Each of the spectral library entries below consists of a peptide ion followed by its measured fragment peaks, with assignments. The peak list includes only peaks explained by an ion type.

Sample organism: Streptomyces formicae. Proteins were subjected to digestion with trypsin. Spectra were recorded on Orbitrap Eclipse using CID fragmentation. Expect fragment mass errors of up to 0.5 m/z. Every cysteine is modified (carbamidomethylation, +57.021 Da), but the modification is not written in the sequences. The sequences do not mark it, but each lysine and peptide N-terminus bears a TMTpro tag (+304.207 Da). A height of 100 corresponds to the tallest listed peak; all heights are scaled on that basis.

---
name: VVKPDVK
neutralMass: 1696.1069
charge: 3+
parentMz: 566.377
productMz: [763.52, 762.48, 647.46, 623.79, 597.84, 574.37, 560.42, 550.33, 532.38, 503.38, 468.43, 451.30, 404.23]
int: [14, 61, 50, 13, 20, 100, 13, 97, 24, 15, 92, 58, 24]
assignment: ["y4 M+1", "y4", "y6^2 or y3-H2O", "b6^2", "y5^2", "b5^2", "parent-H2O^3", "y2", "y2-H2O", "b2", "b3^2", "y1", "b1"]
Estimated confidence: high, 99%

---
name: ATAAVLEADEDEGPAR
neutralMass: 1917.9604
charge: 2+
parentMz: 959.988
productMz: [1543.59, 1519.80, 1390.72, 1371.64, 1201.53, 1146.64, 1088.57, 773.34, 718.44, 619.38, 529.31, 400.22]
int: [28, 35, 100, 38, 62, 58, 31, 74, 50, 44, 63, 31]
assignment: ["y15", "b12", "b11", "y13", "y11", "b9", "y10", "y7", "b5", "b4", "y5", "y4"]
Estimated confidence: high, 99%